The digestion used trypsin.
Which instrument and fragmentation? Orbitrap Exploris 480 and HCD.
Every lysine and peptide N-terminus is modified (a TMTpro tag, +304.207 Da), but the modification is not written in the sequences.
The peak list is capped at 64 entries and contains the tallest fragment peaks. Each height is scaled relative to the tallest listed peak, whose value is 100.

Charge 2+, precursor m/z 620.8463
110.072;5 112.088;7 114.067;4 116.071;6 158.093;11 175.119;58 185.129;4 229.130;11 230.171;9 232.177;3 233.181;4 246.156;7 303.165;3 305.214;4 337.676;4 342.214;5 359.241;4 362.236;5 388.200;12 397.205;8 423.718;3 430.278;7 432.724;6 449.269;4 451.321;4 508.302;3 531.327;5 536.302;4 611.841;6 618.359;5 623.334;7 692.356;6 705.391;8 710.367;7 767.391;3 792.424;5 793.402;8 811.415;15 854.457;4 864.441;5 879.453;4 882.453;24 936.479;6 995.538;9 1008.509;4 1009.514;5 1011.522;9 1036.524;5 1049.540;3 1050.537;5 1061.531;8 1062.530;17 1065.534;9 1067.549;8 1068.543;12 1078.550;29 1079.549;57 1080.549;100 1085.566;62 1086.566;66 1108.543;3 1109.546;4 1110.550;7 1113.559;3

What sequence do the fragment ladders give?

The precursor at m/z 620.8463, charge 2+, has a neutral mass of 1239.678 Da.

y-ion series, C-terminus onward, starting at 19.018 (water plus a proton):
y1 175.119: +156.101 = R
y2 246.156: +71.037 = A
y3 359.241: +113.085 = L/I
y4 430.278: +71.037 = A
y5 531.327: +101.049 = T
y6 618.359: +87.032 = S
y7 705.391: +87.032 = S
y8 792.424: +87.033 = S
y9 879.453: +87.029 = S
MH+ - last y ion: 361.23 = G with the terminal +304.21

With a proton (1.007) as the starting point, the b ladder from the N-terminus reads:
b1 362.236: +361.229 = G with the terminal +304.21
b2 449.269: +87.033 = S
b3 536.302: +87.033 = S
b4 623.334: +87.032 = S
b5 710.367: +87.033 = S
b6 811.415: +101.048 = T
b7 882.453: +71.038 = A
b8 995.538: +113.085 = L/I
Whole peptide (MH+, less water) minus the last b ion: 227.14 = a gap that may be A + R, or L/I + N, or Q + V (this step gives no order)

GSSSSTALAR is the matched peptide, and its calculated mass is 1239.674 Da. Telling L from I takes more than these masses.

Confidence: near certain, 99%
Labelled peaks:
* 112.088 = imm. R-NH3
* 158.093 = y1-NH3
* 175.119 = y1
* 229.130 = y2-NH3
* 246.156 = y2
* 305.214 = intact tag
* 342.214 = y3-NH3
* 359.241 = y3
* 362.236 = b1
* 388.200 = y8-NH3++
* 430.278 = y4
* 449.269 = b2
* 508.302 = a3
* 531.327 = y5
* 536.302 = b3
* 611.841 = parent-H2O++
* 618.359 = y6
* 623.334 = b4
* 692.356 = b5-H2O
* 705.391 = y7
* 710.367 = b5
* 792.424 = y8
* 793.402 = b6-H2O
* 811.415 = b6
* 854.457 = a7
* 864.441 = b7-H2O
* 879.453 = y9
* 882.453 = b7
* 995.538 = b8